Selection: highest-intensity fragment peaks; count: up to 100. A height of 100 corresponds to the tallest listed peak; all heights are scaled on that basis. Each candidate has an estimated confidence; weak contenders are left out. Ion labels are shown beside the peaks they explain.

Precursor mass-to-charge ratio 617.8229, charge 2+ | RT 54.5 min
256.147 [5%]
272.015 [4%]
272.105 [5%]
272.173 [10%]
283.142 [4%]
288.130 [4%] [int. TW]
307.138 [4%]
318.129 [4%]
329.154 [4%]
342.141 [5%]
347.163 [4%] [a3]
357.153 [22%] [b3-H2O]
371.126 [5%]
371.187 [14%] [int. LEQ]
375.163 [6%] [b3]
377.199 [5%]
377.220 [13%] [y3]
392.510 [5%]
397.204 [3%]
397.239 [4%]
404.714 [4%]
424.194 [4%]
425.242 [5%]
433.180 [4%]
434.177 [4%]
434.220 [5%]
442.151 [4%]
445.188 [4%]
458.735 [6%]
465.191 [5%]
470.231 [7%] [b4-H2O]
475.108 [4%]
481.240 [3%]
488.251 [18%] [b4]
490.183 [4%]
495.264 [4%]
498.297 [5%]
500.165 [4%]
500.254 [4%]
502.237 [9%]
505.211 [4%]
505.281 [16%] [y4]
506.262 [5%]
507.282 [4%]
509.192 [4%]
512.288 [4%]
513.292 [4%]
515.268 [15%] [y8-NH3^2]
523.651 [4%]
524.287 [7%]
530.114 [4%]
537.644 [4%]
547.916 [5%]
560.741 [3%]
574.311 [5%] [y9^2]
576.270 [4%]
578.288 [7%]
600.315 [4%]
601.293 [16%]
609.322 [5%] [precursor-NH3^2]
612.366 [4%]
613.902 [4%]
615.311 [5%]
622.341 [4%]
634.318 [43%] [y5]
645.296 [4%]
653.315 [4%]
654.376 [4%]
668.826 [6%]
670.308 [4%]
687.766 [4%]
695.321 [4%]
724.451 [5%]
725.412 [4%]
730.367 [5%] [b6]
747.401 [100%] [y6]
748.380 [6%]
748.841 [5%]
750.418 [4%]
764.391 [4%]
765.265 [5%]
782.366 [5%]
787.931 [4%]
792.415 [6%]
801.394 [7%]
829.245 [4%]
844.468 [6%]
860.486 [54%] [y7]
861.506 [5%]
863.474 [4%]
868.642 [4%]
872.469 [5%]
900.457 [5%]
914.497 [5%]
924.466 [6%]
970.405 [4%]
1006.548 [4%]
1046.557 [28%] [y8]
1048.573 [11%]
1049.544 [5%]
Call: STWILEQMVK
P(correct): 99%
Mods: none | Elemental formula: C56H91N13O16S | Mass error: -9.3 ppm | Share of listed intensity explained: 47% | Bonds covered: 7 of 9 | Precursor neutral mass: 1233.631 Da | Order not shown by the fragments: M8-K10

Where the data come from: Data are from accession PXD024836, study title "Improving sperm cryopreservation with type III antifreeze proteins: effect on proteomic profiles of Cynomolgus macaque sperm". Sample conditions: organism: Macaca fascicularis; material: sperm. Proteolytic enzyme: trypsin. Mass spectrometer: timsTOF Pro.